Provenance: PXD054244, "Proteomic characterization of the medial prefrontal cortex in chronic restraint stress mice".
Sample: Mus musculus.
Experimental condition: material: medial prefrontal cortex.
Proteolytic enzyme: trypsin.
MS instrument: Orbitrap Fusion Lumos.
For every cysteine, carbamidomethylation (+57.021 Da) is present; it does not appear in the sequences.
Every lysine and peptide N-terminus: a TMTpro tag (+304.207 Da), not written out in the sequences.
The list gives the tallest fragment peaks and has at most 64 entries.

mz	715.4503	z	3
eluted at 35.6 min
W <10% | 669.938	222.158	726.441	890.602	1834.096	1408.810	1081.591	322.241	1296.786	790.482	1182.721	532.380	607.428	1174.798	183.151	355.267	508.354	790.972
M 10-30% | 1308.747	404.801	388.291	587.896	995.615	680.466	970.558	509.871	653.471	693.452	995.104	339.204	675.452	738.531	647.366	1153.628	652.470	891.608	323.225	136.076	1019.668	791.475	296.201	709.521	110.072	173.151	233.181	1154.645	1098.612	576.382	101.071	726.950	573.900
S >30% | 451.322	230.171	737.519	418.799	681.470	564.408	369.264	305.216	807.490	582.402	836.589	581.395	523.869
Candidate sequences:
- KVPLQYNELK, high, 99%
PTMs: only the fixed ones
Formula: C81[13C]21H169N17[15N]6O25
Precursor error: +4.8 ppm
Measured neutral mass: 2143.329 Da
Residues the ladder does not order: P3-L4
Fragment assignments: {"y1": 451.322, "y2": 564.408, "y3": 693.452, "y4": 807.490, "y5": 970.558, "y6": 1098.612, "y8": 1308.747, "b1": 737.519, "b1++": 369.264, "b2": 836.589, "b2++": 418.799, "b4++": 523.869, "b5": 1174.798, "b5++": 587.896, "b7++": 726.441, "b8++": 790.972, "y6-NH3": 1081.591, "a1": 709.521, "internal PLQ": 339.204, "immonium Q": 101.071, "immonium Y": 136.076, "cleaved tag": 305.216, "b8++ M+1": 791.475}